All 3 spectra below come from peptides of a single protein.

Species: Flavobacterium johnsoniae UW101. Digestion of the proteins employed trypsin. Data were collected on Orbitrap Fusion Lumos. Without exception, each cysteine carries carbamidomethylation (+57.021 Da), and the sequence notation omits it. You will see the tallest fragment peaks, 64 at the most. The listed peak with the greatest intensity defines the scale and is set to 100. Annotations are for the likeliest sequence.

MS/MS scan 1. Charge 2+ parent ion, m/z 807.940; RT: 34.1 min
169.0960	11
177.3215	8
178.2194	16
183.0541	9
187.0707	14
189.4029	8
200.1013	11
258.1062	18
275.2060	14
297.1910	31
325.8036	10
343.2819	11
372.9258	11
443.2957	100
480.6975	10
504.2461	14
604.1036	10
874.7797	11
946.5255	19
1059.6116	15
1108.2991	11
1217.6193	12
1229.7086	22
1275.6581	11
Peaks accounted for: y2 at 275.2060 | y4 at 443.2957 | y8 at 946.5255 | y9 at 1059.6116 | y11 at 1229.7086 | b2 at 187.0707 | b3 at 258.1062 | int PA at 169.0960 | int AQ at 200.1013 | int PAK at 297.1910
Possible identities:
- ADAQGILNFEIPAKK (confident)

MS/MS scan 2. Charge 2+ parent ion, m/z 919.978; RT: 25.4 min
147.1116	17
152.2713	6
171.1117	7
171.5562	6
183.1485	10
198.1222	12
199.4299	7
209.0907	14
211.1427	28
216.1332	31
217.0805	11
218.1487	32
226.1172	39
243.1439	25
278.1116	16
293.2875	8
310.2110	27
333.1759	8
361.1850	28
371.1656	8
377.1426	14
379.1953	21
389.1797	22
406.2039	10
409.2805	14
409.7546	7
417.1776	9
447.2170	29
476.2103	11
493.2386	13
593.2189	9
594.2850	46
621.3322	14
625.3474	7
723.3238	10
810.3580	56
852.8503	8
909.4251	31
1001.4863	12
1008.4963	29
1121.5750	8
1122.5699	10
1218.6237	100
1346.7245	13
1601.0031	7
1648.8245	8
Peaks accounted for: y1 at 147.1116 | y2 at 218.1487 | y3 at 333.1759 | y5 at 447.2170 | y6 at 594.2850 | y7 at 723.3238 | y8 at 810.3580 | y9 at 909.4251 | y10 at 1008.4963 | y11 at 1121.5750 | y12 at 1218.6237 | y13 at 1346.7245 | b2 at 216.1332 | b3 at 379.1953 | b4 at 493.2386 | b5 at 621.3322 | b2-H2O at 198.1222 | b3-H2O at 361.1850 | b4-NH3 at 476.2103 | int PI-CO at 183.1485 | int PI at 211.1427 | int SE at 217.0805 | int NK at 243.1439 | int YN at 278.1116 | int PIV at 310.2110 | int FGGD at 377.1426 | int KYN at 406.2039 | int PIVV at 409.2805 | int PIVVSE at 625.3474 | y11 13C at 1122.5699
Possible identities:
- SKYNKPIVVSEFGGDAK (confident)

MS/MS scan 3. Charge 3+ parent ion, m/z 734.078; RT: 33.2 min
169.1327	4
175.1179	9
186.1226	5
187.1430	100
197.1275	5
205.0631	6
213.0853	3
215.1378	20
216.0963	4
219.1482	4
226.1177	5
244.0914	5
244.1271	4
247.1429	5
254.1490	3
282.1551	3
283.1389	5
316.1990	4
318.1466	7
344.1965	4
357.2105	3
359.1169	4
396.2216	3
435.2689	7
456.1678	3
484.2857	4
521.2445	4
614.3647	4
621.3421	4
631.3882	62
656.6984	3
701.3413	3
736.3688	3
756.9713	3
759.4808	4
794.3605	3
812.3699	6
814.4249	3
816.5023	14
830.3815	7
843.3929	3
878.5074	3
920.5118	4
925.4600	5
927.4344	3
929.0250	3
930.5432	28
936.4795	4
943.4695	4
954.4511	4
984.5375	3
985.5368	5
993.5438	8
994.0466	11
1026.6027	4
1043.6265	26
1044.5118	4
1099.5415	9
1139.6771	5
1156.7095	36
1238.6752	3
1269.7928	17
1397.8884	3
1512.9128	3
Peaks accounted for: y1 at 175.1179 | y3 at 435.2689 | y5 at 631.3882 | y5++ at 316.1990 | y6 at 759.4808 | y7 at 816.5023 | y8 at 930.5432 | y9 at 1043.6265 | y10 at 1156.7095 | y11 at 1269.7928 | y12 at 1397.8884 | y13 at 1512.9128 | y15++ at 878.5074 | y16++ at 929.0250 | y17++ at 993.5438 | b2 at 215.1378 | b9 at 1044.5118 | y5-NH3 at 614.3647 | y9-NH3 at 1026.6027 | y10-NH3 at 1139.6771 | y16-NH3++ at 920.5118 | y17-H2O++ at 984.5375 | b2-H2O at 197.1275 | a2 at 187.1430 | int GK at 186.1226 | int TN at 216.0963 | int VF-CO at 219.1482 | int NE at 244.0914 | int DK at 244.1271 | int VF at 247.1429 | int PVF at 344.1965 | int DKI at 357.2105 | int NED at 359.1169 | y17++ 13C at 994.0466
Possible identities:
- TIETNEDKILLNGKPVFLR (confident)

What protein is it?
Beta-glucuronidase (Fjoh_4198, A5FC62).

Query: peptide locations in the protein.
ADAQGILNFEIPAKK (257-271), TIETNEDKILLNGKPVFLR (302-320), SKYNKPIVVSEFGGDAK (495-511).

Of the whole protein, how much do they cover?
9% of the protein: 51 of 598 residues.